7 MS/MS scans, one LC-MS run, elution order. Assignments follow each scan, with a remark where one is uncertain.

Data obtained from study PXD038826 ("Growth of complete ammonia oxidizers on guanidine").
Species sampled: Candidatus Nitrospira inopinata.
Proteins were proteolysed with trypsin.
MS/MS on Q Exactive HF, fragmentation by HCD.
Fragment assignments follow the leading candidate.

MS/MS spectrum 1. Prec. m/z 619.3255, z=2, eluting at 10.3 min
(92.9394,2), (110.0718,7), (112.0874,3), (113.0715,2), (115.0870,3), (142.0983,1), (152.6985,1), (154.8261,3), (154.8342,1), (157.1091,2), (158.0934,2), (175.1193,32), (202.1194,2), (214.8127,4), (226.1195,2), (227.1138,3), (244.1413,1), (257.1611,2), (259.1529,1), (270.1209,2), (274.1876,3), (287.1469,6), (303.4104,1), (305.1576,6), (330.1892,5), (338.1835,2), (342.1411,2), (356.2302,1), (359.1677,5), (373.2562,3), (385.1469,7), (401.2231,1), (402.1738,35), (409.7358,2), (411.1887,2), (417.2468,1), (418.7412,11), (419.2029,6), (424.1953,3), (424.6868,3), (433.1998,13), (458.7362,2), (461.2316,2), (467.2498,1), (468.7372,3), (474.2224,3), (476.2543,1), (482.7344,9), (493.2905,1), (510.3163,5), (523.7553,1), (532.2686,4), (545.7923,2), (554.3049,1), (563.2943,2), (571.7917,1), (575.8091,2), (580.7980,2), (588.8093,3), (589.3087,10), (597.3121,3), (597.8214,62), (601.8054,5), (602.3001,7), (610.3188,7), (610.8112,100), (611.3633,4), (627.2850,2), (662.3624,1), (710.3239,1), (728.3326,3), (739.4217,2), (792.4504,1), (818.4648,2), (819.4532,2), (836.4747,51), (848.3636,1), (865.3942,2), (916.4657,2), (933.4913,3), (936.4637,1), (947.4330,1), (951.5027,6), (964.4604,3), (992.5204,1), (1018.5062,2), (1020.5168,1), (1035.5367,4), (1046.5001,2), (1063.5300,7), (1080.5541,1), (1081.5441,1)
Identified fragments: prec-NH3^2+ = 610.8112, y7 = 836.4747, b3 = 402.1738, y1 = 175.1193, b7^2+ = 433.1998, y7^2+ = 418.7412, b8^2+ = 482.7344, H immonium = 110.0718, b3-NH3 = 385.1469, prec-H2O^2+ = 610.3188, b9 = 1063.5300, b2 = 287.1469, y8 = 951.5027, y4 = 510.3163, y5 = 611.3633, a9 = 1035.5367, b9^2+ = 532.2686, y2 = 274.1876, b6 = 728.3326, b7-NH3^2+ = 424.6868, b7-H2O^2+ = 424.1953, y8-H2O = 933.4913, b8-NH3^2+ = 474.2224, R-NH3 immonium = 112.0874, y3 = 373.2562, b8 = 964.4604, y2-NH3 = 257.1611, b9-NH3 = 1046.5001, b7 = 865.3942, y7-NH3 = 819.4532, y7-H2O^2+ = 409.7358, y6 = 739.4217, int(THV) = 338.1835, int(PQ) = 226.1195, y9-NH3^2+ = 545.7923, y1-NH3 = 158.0934, y7-H2O = 818.4648, b2-NH3 = 270.1209, int(PQTHV) = 563.2943, y1-H2O = 157.1091, b5 = 627.2850, b7-NH3 = 848.3636, b9-NH3^2+ = 523.7553, b6-H2O = 710.3239, int(PQTHVV) = 662.3624, y9^2+ = 554.3049, y8^2+ = 476.2543, b8-NH3 = 947.4330, y8-H2O^2+ = 467.2498, y4-NH3 = 493.2905, a8 = 936.4637, a2 = 259.1529, y3-NH3 = 356.2302
Peptide matches:
1) [Carbamyl]-SRDPQTHVVR - 75%
2) something unlisted - 25%

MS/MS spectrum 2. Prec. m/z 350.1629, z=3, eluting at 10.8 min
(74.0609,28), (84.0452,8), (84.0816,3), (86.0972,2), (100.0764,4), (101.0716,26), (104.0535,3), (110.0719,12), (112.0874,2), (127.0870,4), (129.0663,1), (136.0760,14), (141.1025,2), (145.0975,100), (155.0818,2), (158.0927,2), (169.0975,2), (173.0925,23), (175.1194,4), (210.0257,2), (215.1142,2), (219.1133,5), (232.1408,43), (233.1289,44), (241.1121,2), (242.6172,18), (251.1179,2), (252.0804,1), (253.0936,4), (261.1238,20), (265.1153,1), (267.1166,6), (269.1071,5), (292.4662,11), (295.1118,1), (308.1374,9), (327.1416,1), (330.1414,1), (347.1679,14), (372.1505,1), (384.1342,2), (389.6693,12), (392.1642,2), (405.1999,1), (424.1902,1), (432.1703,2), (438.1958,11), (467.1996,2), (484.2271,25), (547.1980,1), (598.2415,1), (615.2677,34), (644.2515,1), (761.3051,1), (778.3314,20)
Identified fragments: a2 = 145.0975, int(PY-CO) = 233.1289, y2 = 232.1408, y5 = 615.2677, a1 = 74.0609, y4 = 484.2271, b2 = 173.0925, y6 = 778.3314, int(PY) = 261.1238, y4^2+ = 242.6172, Y immonium = 136.0760, y3 = 347.1679, H immonium = 110.0719, y6^2+ = 389.6693, y7^3+ = 292.4662, y7^2+ = 438.1958, y5^2+ = 308.1374, int(YM-CO) = 267.1166, int(MH) = 269.1071, y1 = 175.1194, int(HD) = 253.0936, M immonium = 104.0535, int(MHD) = 384.1342, int(AP-CO) = 141.1025, y4-NH3 = 467.1996, int(AP) = 169.0975, y1-NH3 = 158.0927, int(YMH) = 432.1703, R-NH3 immonium = 112.0874, int(PYM) = 392.1642, int(MH-CO) = 241.1121, b2-H2O = 155.0818, y2-NH3 = 215.1142, y5-NH3 = 598.2415, y3-NH3 = 330.1414, int(PYMHD) = 644.2515, int(YM) = 295.1118, y6-NH3 = 761.3051, int(YMHD) = 547.1980
Peptide matches:
1) TAPYMHDGR picked at isotope +1 - 99%

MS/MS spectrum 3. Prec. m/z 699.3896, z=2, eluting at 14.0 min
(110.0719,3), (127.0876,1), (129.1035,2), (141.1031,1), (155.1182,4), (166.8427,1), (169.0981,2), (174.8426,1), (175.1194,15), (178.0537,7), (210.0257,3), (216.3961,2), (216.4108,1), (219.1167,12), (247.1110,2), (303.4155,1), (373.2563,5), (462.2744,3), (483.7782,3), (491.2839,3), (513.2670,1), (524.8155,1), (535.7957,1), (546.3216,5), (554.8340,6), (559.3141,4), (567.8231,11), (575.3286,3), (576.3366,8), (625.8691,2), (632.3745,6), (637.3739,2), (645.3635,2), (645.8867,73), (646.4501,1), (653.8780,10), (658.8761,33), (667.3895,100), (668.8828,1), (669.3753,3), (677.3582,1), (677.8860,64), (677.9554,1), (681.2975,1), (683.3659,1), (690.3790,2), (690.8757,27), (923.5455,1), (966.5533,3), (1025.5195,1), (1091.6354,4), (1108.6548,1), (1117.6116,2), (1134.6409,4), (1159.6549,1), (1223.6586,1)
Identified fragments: prec-CH4SO^2+ = 667.3895, prec-NH3^2+ = 690.8757, y1 = 175.1194, a2 = 219.1167, y10-NH3^2+ = 567.8231, y10^2+ = 576.3366, y3 = 373.2563, y10-NH3 = 1134.6409, y5 = 559.3141, y8-NH3^2+ = 483.7782, y8-NH3 = 966.5533, b2 = 247.1110, y11^2+ = 625.8691, prec-H2O^2+ = 690.3790, b9^2+ = 513.2670, b9 = 1025.5195, b11 = 1223.6586, b11-CH4SO = 1159.6549
Peptide matches:
1) M[Oxidation]VPAPK[Carbamyl]RGEVVR - 60%
2) something unlisted - 40%

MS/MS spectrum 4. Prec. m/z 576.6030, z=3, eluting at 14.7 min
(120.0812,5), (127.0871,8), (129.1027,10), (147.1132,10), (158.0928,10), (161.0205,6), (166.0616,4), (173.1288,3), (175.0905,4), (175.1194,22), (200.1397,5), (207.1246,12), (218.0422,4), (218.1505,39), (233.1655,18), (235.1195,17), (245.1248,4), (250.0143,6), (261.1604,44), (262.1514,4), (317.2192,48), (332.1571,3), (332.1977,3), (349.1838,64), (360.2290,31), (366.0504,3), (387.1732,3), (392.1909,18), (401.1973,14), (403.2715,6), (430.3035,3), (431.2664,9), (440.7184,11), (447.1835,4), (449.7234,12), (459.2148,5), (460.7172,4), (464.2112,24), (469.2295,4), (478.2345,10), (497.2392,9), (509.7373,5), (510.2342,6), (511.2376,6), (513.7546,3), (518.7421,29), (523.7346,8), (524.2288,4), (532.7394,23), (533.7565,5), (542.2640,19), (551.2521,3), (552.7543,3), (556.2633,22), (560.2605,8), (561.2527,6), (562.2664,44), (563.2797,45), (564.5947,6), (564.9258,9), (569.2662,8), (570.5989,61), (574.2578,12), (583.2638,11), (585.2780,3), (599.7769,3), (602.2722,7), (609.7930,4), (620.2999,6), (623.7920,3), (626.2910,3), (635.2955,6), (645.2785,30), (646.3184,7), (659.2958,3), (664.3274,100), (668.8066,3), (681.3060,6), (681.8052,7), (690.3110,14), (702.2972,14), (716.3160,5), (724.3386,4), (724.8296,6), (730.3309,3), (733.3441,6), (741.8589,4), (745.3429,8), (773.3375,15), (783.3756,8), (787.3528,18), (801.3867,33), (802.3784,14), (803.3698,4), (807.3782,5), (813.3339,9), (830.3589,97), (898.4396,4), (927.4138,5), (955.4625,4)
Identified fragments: y6 = 664.3274, b9 = 830.3589, y3 = 349.1838, prec-H2O^3+ = 570.5989, y5 = 563.2797, y7 = 801.3867, b6 = 645.2785, y4 = 464.2112, b11^2+ = 532.7394, y1 = 175.1194, y11^2+ = 542.2640, y7-H2O^2+ = 392.1909, int(PH) = 235.1195, b8 = 773.3375, b14^2+ = 690.3110, y7^2+ = 401.1973, b7 = 702.2972, y8^2+ = 449.7234, b12-H2O^2+ = 574.2578, int(PH-CO) = 207.1246, y8-H2O^2+ = 440.7184, b12^2+ = 583.2638, y1-NH3 = 158.0928, y9^2+ = 478.2345, b9-NH3 = 813.3339, a8 = 745.3429, b11-H2O^2+ = 523.7346, y7-H2O = 783.3756, y6-H2O = 646.3184, b14-H2O^2+ M+1 = 681.8052, b14-H2O^2+ = 681.3060, y13^2+ = 635.2955, y15-NH3^2+ = 733.3441, b10 = 927.4138, y16^2+ = 807.3782, b4 = 459.2148, y8 = 898.4396, y15^2+ = 741.8589, b11-NH3^2+ = 524.2288, y9 = 955.4625, y2-NH3 = 245.1248, y2 = 262.1514, y4-NH3 = 447.1835, y9-H2O^2+ = 469.2295, y10^2+ = 513.7546, b13-H2O^2+ = 623.7920, y12^2+ = 599.7769, y3-NH3 = 332.1571, b8^2+ = 387.1732, y13-H2O^2+ = 626.2910
Peptide matches:
1) [Carbamyl]-AMGRADGAGPHTVDSSR - 85%
2) something unlisted - 15%

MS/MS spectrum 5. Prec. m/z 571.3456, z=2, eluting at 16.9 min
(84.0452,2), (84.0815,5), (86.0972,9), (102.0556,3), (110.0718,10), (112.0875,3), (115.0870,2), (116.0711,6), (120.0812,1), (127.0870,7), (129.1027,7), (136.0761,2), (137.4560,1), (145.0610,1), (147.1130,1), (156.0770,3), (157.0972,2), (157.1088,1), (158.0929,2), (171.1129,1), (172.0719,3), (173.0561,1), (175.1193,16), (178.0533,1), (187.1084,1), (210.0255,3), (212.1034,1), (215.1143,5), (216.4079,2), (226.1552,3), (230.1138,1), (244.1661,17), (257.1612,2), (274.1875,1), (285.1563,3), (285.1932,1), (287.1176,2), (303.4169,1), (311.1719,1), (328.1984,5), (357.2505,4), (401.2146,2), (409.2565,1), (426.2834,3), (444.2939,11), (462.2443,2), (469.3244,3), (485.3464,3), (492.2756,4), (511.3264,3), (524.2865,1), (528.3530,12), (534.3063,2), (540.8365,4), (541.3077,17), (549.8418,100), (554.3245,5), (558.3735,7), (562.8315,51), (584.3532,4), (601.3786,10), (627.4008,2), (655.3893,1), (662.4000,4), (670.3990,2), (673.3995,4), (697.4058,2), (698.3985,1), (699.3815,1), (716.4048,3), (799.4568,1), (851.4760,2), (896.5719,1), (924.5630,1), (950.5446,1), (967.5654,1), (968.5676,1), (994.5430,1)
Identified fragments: prec-NH3^2+ = 562.8315, b5 = 541.3077, y1 = 175.1193, y5 = 601.3786, L/I immonium = 86.0972, int(GVK[Carbamyl]) = 328.1984, y5-NH3 = 584.3532, R-NH3 immonium = 112.0875, b4 = 426.2834, y6 = 716.4048, y2-NH3 = 257.1612, y1-NH3 = 158.0929, b8-NH3 = 851.4760, b7 = 697.4058, y6-NH3 = 699.3815, b5-NH3 = 524.2865, b2 = 171.1129, b9 M+1 = 968.5676, b9 = 967.5654, b9-NH3 = 950.5446, b4-NH3 = 409.2565, y2 = 274.1875, y1-H2O = 157.1088, y6-H2O = 698.3985
Peptide matches:
1) LGVRDGVK[Carbamyl]VR - 85%
2) something unlisted - 15%

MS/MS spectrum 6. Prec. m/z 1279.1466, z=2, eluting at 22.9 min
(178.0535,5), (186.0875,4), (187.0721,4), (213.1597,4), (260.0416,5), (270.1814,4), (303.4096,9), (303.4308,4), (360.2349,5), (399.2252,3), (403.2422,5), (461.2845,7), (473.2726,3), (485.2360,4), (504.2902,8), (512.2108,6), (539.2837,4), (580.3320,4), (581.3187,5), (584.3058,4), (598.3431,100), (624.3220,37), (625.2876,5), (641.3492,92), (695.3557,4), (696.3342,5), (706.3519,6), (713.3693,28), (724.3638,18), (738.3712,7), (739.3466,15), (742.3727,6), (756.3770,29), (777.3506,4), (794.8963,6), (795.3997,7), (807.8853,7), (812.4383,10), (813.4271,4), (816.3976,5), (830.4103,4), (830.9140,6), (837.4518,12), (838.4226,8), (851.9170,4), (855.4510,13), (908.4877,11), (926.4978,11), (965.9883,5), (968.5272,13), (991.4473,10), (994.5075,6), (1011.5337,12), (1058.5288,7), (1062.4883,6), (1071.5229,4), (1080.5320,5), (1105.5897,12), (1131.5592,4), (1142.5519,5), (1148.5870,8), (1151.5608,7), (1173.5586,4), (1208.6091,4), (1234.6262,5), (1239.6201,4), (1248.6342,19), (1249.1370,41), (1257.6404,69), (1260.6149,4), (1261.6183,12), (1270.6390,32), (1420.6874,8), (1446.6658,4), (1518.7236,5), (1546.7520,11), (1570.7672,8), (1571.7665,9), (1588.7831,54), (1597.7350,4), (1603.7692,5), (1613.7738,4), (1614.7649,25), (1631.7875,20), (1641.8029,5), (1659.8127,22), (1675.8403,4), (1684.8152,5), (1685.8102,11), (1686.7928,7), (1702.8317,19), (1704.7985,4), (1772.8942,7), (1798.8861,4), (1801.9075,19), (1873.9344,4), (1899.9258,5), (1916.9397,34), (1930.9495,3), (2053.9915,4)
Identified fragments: nothing assigned
Peptide matches: unassigned

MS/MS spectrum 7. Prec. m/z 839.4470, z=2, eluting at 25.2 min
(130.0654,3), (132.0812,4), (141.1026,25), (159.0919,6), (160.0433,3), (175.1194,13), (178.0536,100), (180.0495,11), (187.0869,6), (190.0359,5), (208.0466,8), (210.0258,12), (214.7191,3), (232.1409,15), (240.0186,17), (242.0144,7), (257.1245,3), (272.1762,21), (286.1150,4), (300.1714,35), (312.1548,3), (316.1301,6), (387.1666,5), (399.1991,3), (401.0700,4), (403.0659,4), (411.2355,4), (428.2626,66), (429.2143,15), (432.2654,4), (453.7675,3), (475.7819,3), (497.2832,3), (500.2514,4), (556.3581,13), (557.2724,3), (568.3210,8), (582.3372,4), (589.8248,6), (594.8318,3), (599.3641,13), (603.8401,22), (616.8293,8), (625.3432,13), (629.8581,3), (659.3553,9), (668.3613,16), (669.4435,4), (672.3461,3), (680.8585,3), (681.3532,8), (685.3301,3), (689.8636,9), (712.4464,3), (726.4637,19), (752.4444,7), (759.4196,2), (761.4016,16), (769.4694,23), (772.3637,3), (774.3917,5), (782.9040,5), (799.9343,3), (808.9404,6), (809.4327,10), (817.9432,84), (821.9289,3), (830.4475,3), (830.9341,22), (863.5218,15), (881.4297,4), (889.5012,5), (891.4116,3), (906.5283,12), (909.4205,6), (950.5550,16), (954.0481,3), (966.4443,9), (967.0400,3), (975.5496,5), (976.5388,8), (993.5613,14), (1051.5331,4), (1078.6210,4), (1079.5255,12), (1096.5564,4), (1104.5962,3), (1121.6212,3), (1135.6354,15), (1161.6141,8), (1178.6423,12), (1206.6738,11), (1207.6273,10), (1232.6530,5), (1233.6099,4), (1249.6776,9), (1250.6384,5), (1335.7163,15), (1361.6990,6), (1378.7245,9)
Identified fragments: y4 = 428.2626, b2 = 300.1714, y7 = 769.4694, prec-NH3^2+ = 830.9341, a2 = 272.1762, y2 = 232.1409, b3 = 429.2143, y9 = 993.5613, y1 = 175.1194, y12^2+ = 625.3432, y5 = 599.3641, y8 = 906.5283, b10 = 1079.5255, y11 = 1178.6423, y12 = 1249.6776, y13^2+ = 689.8636, b9 = 966.4443, y13 = 1378.7245, y12-NH3^2+ = 616.8293, y9-NH3 = 976.5388, y11-NH3 = 1161.6141, y13-NH3^2+ = 681.3532, y7-NH3 = 752.4444, y11^2+ = 589.8248, int(WE) = 316.1301, b8 = 909.4205, W immonium = 159.0919, y13-NH3 = 1361.6990, y8-NH3 = 889.5012, y9-H2O = 975.5496, int(WEA) = 387.1666, b11 = 1250.6384, y12-NH3 = 1232.6530, y14^2+ = 782.9040, y14-NH3^2+ = 774.3917, a8 = 881.4297, b4 = 500.2514, y5-NH3 = 582.3372, a10 = 1051.5331, y4-NH3 = 411.2355, b11-NH3 = 1233.6099, int(AGQ) = 257.1245, y13-H2O^2+ = 680.8585, b6 = 685.3301, y10 = 1121.6212, y8^2+ = 453.7675, y10-NH3 = 1104.5962, y6 = 712.4464, b8-H2O = 891.4116, y9^2+ = 497.2832, b5 = 557.2724, prec-H2O^2+ = 830.4475, b7 = 772.3637
Peptide matches:
1) LWEAGQSHGIK[Carbamyl]PVGR - 90%